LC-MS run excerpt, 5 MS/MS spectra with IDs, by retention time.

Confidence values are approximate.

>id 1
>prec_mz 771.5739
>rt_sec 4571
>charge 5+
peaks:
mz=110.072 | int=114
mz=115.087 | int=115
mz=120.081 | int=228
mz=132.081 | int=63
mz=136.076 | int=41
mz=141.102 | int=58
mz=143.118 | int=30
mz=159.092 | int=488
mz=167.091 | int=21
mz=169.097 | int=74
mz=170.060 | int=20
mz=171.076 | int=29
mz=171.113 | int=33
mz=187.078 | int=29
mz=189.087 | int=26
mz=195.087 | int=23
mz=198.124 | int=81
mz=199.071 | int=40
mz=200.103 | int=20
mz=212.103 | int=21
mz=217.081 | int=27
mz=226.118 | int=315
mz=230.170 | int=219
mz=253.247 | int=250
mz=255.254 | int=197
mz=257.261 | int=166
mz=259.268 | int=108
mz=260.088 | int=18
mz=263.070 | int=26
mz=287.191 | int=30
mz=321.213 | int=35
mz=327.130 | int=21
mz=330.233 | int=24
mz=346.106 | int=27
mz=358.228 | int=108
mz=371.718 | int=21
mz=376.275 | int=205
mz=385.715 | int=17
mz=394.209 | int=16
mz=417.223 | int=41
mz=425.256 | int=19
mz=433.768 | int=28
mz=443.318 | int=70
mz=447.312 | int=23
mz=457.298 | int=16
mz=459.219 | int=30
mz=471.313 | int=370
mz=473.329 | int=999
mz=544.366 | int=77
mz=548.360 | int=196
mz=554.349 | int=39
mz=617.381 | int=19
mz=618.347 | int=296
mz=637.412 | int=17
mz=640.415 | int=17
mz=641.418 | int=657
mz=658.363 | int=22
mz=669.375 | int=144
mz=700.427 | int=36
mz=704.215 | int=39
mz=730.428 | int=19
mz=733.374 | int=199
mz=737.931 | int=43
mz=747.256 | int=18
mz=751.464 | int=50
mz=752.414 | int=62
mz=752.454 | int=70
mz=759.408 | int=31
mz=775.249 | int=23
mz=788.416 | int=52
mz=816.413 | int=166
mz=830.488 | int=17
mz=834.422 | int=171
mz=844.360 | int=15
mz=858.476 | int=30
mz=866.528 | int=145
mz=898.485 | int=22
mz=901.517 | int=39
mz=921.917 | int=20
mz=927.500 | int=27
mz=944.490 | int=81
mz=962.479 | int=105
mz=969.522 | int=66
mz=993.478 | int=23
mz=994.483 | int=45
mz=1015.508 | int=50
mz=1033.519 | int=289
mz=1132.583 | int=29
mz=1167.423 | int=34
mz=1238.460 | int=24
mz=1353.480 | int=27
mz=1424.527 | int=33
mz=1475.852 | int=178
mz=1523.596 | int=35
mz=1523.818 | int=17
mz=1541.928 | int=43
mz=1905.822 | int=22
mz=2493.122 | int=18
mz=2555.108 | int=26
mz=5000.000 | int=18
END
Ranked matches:
- [+229.1629]-GAIM[+15.9949]DTQAVADAC[+45.9877]SSGHIGGYSGDVWFPQPAPK[+229.1629] - 90%
Assigned peaks: 376.275 (y(1)), 473.329 (y(2)), 544.366 (y(3)), 641.418 (y(4)), 321.213 (y(4)++), 866.528 (y(6)), 433.768 (y(6)++), 287.191 (b(1)), 358.228 (b(2)), 471.313 (b(3)), 618.347 (b(4)), 733.374 (b(5)), 834.422 (b(6)), 962.479 (b(7)), 1033.519 (b(8)), 1132.583 (b(9)), 752.454 (y(5)-NH3), 425.256 (y(6)-NH3++), 554.349 (b(4)-CH4SO), 669.375 (b(5)-CH4SO), 816.413 (b(6)-H2O), 898.485 (b(7)-CH4SO), 969.522 (b(8)-CH4SO), 1015.508 (b(8)-H2O), 330.233 (a(2)), 443.318 (a(3)), 141.102 (internal PA-CO), 143.118 (internal AV-CO), 167.091 (internal GH-CO), 169.097 (internal PA), 171.113 (internal AV), 189.087 (internal DT-CO), 195.087 (internal GH), 198.124 (internal PQ-CO), 199.071 (internal DT-H2O), 200.103 (internal QA), 217.081 (internal DT), 226.118 (internal PQ), 260.088 (internal SGD), 263.070 (internal M[+15.9949]D), 394.209 (internal PQPA), 110.072 (imm. H), 120.081 (imm. F), 136.076 (imm. Y), 159.092 (imm. W), 230.170 (cleaved tag)

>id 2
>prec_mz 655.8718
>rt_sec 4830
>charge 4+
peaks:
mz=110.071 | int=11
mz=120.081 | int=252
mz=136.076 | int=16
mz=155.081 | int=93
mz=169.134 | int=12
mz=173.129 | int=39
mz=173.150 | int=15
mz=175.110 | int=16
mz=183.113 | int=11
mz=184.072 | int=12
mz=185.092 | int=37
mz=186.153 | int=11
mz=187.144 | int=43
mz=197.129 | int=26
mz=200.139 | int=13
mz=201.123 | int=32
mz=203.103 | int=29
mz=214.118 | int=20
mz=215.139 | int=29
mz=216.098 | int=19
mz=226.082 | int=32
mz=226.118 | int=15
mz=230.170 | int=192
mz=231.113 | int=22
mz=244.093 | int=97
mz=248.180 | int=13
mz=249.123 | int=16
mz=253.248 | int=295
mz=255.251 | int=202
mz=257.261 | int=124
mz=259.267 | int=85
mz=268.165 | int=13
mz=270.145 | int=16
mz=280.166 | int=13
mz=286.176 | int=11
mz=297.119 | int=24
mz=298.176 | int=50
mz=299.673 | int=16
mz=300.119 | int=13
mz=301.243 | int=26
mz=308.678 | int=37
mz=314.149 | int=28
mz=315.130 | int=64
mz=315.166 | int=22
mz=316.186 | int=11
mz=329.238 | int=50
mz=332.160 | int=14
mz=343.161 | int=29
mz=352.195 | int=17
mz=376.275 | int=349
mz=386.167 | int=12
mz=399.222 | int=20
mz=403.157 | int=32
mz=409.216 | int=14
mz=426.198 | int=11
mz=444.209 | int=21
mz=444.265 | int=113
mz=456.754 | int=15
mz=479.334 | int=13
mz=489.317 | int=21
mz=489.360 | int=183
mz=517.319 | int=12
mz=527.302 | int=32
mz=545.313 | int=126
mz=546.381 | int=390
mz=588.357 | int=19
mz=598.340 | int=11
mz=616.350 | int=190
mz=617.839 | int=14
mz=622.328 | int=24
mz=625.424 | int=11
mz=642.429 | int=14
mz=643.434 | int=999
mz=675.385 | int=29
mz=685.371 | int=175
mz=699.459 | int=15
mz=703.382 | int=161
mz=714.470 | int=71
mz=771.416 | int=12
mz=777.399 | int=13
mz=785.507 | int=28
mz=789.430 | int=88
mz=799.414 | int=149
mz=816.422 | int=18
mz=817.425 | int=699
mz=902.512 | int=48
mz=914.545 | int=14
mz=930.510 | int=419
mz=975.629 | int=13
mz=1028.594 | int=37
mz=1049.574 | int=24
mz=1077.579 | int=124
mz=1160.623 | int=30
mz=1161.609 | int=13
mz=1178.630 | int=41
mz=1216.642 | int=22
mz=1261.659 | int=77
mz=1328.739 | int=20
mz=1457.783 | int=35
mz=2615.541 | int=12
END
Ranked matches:
- [+229.1629]-VDTASNLFTTITVNEAAPGLK[+229.1629] - 99%
Assigned peaks: 376.275 (y(1)), 489.360 (y(2)), 546.381 (y(3)), 643.434 (y(4)), 714.470 (y(5)), 785.507 (y(6)), 914.545 (y(7)), 1028.594 (y(8)), 329.238 (b(1)), 444.265 (b(2)), 545.313 (b(3)), 616.350 (b(4)), 703.382 (b(5)), 817.425 (b(6)), 930.510 (b(7)), 1077.579 (b(8)), 1178.630 (b(9)), 625.424 (y(4)-H2O), 527.302 (b(3)-H2O), 598.340 (b(4)-H2O), 685.371 (b(5)-H2O), 799.414 (b(6)-H2O), 1160.623 (b(9)-H2O), 1161.609 (b(9)-NH3), 1261.659 (b(10)-H2O), 301.243 (a(1)), 517.319 (a(3)), 588.357 (a(4)), 675.385 (a(5)), 789.430 (a(6)), 902.512 (a(7)), 155.081 (internal PG), 173.129 (internal TV-CO), 183.113 (internal TV-H2O), 185.092 (internal TT-H2O), 187.144 (internal TI-CO), 197.129 (internal TI-H2O), 201.123 (internal TV), 203.103 (internal TT), 214.118 (internal VN), 215.139 (internal TI), 216.098 (internal NE-CO), 226.082 (internal NE-H2O), 226.118 (internal APG), 231.113 (internal FT-H2O), 244.093 (internal NE), 249.123 (internal FT), 268.165 (internal PGL), 297.119 (internal NEA-H2O), 298.176 (internal TTI-H2O), 315.130 (internal NEA), 315.166 (internal SNL), 316.186 (internal TTI), 343.161 (internal VNE), 386.167 (internal NEAA), 444.209 (internal TVNE), 120.081 (imm. F), 230.170 (cleaved tag)

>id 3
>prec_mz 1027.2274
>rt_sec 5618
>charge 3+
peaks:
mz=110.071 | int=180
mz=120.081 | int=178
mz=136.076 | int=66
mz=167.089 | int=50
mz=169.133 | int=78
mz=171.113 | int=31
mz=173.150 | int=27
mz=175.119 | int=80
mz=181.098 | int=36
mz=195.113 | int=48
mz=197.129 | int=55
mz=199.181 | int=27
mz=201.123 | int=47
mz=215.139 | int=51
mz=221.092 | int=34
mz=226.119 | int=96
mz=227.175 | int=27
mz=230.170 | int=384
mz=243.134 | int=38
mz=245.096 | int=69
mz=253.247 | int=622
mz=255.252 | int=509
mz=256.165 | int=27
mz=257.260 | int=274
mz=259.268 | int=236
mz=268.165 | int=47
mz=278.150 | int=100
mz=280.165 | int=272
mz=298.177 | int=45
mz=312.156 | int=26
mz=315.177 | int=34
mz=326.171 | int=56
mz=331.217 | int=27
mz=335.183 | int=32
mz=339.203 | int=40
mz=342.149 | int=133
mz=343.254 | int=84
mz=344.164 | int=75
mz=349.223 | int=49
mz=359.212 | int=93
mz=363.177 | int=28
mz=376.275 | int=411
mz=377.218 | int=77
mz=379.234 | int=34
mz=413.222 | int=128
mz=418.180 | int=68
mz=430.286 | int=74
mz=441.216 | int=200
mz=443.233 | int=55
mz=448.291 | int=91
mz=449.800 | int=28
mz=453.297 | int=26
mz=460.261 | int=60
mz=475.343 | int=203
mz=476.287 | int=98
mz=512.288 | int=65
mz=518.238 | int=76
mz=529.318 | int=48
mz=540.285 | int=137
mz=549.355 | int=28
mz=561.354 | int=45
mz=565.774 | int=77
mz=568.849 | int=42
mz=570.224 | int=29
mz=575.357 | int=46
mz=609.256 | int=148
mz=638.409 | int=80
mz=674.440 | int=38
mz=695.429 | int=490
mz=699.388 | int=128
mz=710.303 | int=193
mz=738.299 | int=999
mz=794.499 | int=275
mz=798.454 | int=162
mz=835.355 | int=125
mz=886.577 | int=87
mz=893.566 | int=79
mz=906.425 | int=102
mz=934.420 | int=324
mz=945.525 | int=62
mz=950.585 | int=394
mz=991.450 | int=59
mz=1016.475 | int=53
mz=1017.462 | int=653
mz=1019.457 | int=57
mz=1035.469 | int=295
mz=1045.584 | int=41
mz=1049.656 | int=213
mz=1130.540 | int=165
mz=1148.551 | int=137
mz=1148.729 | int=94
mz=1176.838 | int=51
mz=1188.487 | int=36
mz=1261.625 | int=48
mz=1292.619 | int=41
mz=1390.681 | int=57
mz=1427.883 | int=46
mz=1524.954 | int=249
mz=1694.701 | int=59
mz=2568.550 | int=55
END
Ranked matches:
- [+229.1629]-ETC[+45.9877]EPVTIIETPPM[+15.9949]VVVGVVGYVK[+229.1629] - 90%
Assigned peaks: 376.275 (y(1)), 475.343 (y(2)), 638.409 (y(3)), 695.429 (y(4)), 794.499 (y(5)), 893.566 (y(6)), 950.585 (y(7)), 1049.656 (y(8)), 1148.729 (y(9)), 359.212 (b(1)), 460.261 (b(2)), 609.256 (b(3)), 738.299 (b(4)), 835.355 (b(5)), 934.420 (b(6)), 1035.469 (b(7)), 1148.551 (b(8)), 1261.625 (b(9)), 1390.681 (b(10)), 1427.883 (y(12)-CH4SO), 1017.462 (b(7)-H2O), 1130.540 (b(8)-H2O), 331.217 (a(1)), 710.303 (a(4)), 906.425 (a(6)), 169.133 (internal PV-CO), 195.113 (internal PP), 197.129 (internal PV), 199.181 (internal II-CO), 201.123 (internal VT), 215.139 (internal TI), 221.092 (internal GY), 227.175 (internal II), 243.134 (internal IE), 245.096 (internal PM[+15.9949]), 256.165 (internal VVG), 280.165 (internal PVT-H2O), 298.177 (internal PVT), 326.171 (internal EPV), 342.149 (internal PPM[+15.9949]), 344.164 (internal PM[+15.9949]V), 441.216 (internal PPM[+15.9949]V), 443.233 (internal PM[+15.9949]VV), 540.285 (internal PPM[+15.9949]VV), 136.076 (imm. Y), 230.170 (cleaved tag)

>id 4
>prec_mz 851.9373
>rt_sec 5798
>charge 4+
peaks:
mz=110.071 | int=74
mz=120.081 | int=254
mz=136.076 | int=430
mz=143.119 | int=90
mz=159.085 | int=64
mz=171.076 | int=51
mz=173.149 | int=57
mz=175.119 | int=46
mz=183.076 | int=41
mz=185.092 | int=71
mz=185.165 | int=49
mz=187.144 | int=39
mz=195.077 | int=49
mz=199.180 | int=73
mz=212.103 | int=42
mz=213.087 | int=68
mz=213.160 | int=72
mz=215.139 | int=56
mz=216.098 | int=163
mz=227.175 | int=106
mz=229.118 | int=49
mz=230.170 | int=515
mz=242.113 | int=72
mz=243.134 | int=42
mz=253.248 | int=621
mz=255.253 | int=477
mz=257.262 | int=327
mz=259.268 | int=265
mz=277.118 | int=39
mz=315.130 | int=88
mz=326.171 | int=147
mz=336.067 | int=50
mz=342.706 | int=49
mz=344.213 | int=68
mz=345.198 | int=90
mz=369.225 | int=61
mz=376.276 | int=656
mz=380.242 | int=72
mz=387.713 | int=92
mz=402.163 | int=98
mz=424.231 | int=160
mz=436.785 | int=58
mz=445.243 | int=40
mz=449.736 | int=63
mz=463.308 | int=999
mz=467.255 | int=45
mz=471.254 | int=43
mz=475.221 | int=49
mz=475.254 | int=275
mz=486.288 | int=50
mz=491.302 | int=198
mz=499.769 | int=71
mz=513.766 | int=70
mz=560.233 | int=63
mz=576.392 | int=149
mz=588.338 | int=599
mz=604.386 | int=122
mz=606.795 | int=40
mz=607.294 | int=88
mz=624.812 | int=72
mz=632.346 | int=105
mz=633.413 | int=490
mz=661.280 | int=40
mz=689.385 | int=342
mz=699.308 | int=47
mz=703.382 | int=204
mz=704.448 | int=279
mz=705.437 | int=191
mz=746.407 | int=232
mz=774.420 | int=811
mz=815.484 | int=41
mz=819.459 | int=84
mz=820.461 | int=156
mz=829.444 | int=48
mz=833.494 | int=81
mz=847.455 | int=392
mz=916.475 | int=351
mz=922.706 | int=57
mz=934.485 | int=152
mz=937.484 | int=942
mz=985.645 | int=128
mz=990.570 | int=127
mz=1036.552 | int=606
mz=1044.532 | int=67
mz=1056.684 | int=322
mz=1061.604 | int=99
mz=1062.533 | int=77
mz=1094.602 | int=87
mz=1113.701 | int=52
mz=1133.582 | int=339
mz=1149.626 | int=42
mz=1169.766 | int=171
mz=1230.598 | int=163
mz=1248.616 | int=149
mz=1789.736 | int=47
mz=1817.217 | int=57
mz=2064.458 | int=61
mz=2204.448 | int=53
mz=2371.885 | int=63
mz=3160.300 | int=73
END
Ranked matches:
- [+229.1629]-NMITGTSQADC[+45.9877]AVLIIDSTTGGFEAGISK[+229.1629] - 90%
Assigned peaks: 376.276 (y(1)), 463.308 (y(2)), 576.392 (y(3)), 633.413 (y(4)), 704.448 (y(5)), 833.494 (y(6)), 1094.602 (y(9)), 344.213 (b(1)), 475.254 (b(2)), 588.338 (b(3)), 689.385 (b(4)), 746.407 (b(5)), 847.455 (b(6)), 934.485 (b(7)), 1133.582 (b(9)), 1248.616 (b(10)), 815.484 (y(6)-H2O), 829.444 (b(6)-H2O), 916.475 (b(7)-H2O), 1044.532 (b(8)-H2O), 1230.598 (b(10)-H2O), 819.459 (a(6)), 216.098 (internal TGG), 315.130 (internal QAD), 336.067 (internal ADC[+45.9877]), 402.163 (internal SQAD), 120.081 (imm. F), 230.170 (cleaved tag)

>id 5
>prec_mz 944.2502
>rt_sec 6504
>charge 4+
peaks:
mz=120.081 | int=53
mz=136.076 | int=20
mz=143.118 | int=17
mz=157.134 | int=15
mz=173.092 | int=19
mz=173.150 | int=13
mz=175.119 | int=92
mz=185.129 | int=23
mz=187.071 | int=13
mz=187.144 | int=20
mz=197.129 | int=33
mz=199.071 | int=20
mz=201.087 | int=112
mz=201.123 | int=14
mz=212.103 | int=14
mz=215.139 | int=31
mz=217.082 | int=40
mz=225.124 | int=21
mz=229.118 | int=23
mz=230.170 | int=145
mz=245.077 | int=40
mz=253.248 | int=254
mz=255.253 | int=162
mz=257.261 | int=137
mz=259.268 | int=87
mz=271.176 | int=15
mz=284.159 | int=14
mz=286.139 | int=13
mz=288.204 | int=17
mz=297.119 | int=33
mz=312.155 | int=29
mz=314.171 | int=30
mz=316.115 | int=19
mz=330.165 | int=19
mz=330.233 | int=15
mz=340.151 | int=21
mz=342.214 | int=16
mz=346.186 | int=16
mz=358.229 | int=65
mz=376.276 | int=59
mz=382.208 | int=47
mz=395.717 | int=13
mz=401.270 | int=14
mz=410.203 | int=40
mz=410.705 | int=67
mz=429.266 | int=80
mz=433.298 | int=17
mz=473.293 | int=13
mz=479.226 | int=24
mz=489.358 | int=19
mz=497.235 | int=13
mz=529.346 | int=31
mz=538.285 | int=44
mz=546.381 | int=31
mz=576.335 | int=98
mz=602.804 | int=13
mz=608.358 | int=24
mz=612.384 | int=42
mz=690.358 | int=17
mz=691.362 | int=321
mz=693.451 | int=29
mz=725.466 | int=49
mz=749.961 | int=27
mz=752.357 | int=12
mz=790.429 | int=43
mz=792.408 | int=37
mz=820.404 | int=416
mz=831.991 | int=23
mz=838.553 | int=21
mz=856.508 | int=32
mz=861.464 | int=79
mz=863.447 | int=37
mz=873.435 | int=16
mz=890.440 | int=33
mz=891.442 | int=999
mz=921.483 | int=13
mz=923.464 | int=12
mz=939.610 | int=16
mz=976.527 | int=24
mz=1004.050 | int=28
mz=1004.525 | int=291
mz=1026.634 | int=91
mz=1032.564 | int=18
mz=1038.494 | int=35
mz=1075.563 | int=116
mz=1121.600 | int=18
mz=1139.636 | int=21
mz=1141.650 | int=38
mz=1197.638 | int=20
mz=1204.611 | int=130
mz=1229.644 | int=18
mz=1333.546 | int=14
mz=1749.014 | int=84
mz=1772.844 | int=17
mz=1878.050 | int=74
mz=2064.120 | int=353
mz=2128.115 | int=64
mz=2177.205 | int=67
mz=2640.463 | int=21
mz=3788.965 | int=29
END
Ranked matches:
- [+229.1629]-QAFDEAIAELDTLGEESYK[+229.1629]DSTLIM[+15.9949]QLLR - 90%
Assigned peaks: 175.119 (y(1)), 288.204 (y(2)), 529.346 (y(4)), 2128.115 (y(16)), 358.229 (b(1)), 429.266 (b(2)), 576.335 (b(3)), 691.362 (b(4)), 820.404 (b(5)), 891.442 (b(6)), 1004.525 (b(7)), 1075.563 (b(8)), 1204.611 (b(9)), 271.176 (y(2)-NH3), 612.384 (y(5)-CH4SO), 725.466 (y(6)-CH4SO), 838.553 (y(7)-CH4SO), 1026.634 (y(9)-CH4SO), 1141.650 (y(10)-CH4SO), 1749.014 (y(13)-CH4SO), 1878.050 (y(14)-CH4SO), 2064.120 (y(16)-CH4SO), 2177.205 (y(17)-CH4SO), 873.435 (b(6)-H2O), 330.233 (a(1)), 401.270 (a(2)), 792.408 (a(5)), 863.447 (a(6)), 976.527 (a(7)), 157.134 (internal AI-CO), 173.092 (internal EA-CO), 185.129 (internal AI), 187.071 (internal GE), 187.144 (internal TL-CO), 197.129 (internal TL-H2O), 199.071 (internal DT-H2O), 201.087 (internal EA), 201.123 (internal LD-CO), 215.139 (internal TL), 217.082 (internal DT), 229.118 (internal LD), 245.077 (internal DE), 312.155 (internal LDT-H2O), 314.171 (internal EAI), 316.115 (internal DEA), 330.165 (internal LDT), 473.293 (internal K[+229.1629]D), 608.358 (internal SYK[+229.1629]), 120.081 (imm. F), 136.076 (imm. Y), 230.170 (cleaved tag)

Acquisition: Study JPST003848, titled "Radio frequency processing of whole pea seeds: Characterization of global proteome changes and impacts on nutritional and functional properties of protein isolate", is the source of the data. Species sampled: Lathyrus oleraceus subsp. oleraceus. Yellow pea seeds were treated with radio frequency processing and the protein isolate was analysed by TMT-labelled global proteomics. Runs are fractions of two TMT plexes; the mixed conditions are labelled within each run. The sample: material: seed protein isolate. The proteins underwent trypsin digestion. Data were collected on Q Exactive.